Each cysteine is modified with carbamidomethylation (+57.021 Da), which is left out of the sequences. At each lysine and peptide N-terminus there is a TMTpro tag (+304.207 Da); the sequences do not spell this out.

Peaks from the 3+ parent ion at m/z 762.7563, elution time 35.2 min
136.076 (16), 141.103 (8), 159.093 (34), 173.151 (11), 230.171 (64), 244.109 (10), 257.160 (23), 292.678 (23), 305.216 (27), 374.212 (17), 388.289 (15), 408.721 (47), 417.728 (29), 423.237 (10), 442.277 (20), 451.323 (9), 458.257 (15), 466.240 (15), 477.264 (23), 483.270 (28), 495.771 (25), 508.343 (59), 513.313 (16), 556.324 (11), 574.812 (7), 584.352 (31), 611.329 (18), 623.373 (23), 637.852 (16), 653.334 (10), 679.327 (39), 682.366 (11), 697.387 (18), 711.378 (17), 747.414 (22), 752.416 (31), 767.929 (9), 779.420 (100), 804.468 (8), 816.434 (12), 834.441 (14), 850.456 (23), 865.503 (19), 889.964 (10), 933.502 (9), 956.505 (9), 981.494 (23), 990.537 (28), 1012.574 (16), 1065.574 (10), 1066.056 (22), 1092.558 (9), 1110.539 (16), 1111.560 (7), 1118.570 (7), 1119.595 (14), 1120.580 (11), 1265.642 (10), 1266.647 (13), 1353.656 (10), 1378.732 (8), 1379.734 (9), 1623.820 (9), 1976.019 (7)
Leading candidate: GDSDKYFIEDGK (confident, 99%)
Monoisotopic mass: 2285.2361 Da
Matched intensity: 27%
Cleavages seen: 9 of 11
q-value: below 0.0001
Protein match: Neural cell adhesion molecule L1 (L1cam, P11627)
Location: 563-574
Organism: Mus musculus
Measured neutral mass: 2285.247 Da
Residues the ladder does not order: G1-D2, S3-D4
Peaks accounted for: imm. Y = 136.076, cleaved tag = 305.216, y1 = 451.323, b2 = 477.264, y2 = 508.343, b5²⁺ = 556.324, y3 = 623.373, b6²⁺ = 637.852, b4 = 679.327, b7²⁺ = 711.378, y4 = 752.416, b8²⁺ = 767.929, y8²⁺ = 804.468, y5 = 865.503, b10²⁺ = 889.964, y6 = 1012.574
Probably co-isolated: HAAYSVGWEMAPAGAPGPGR, charge 3, m/z 762.72; its peaks: y5 = 483.270, b2 = 513.313, b3 = 584.352, y7 = 611.329, y8 = 682.366, b4 = 747.414, y9 = 779.420, y10 = 850.456, y11 = 981.494, b7 = 990.537, y12 = 1110.539

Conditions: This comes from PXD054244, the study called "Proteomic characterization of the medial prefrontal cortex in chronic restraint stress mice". The sample originates from Mus musculus. Peptides were generated by digestion with trypsin. Analysis was carried out on Orbitrap Fusion Lumos.